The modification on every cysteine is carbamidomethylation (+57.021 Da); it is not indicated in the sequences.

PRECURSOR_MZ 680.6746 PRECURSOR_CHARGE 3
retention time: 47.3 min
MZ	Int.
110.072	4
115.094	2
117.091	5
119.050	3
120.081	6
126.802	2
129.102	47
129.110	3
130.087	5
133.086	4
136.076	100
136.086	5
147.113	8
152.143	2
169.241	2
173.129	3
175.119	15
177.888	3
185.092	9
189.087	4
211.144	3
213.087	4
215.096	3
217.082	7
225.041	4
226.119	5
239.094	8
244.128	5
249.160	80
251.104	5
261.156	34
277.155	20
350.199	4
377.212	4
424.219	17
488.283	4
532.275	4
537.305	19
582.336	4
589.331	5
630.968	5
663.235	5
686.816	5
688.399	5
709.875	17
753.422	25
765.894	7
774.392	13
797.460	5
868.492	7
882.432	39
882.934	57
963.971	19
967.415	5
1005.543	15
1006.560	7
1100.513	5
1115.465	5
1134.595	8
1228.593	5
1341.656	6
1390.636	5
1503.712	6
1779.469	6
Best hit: IYSEEGNIEHAFILYNK (99%)
Mods: none
Formula: C94H138N22O29
Matched intensity: 74%
Cleavages seen: 13 of 16
Taxon: Homo sapiens
Neutral mass: 2039.002 Da
Order not shown by the fragments: S3-E4, G6-I8
Annotated peaks: immonium Y (136.076) | a2 (249.160) | y15^2 isotope (882.934) | y1-H2O (129.102) | y15^2 (882.432) | y2 (261.156) | b2 (277.155) | y4 (537.305) | y16^2 (963.971) | y3 (424.219) | y12^2 (709.875) | y8 (1005.543) | y13^2 (774.392) | y9 (1134.595) | y1 (147.113) | internal SE (217.082) | y7 (868.492) | b13 (1503.712) | immonium F (120.081) | y6 (797.460) | y2-NH3 (244.128) | b12 (1390.636) | b12-H2O^2 (686.816) | internal YS (251.104) | y1-NH3 (130.087) | internal SE-CO (189.087) | immonium H (110.072)

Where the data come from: The sample is from Homo sapiens. Ion dissociation was performed by HCD.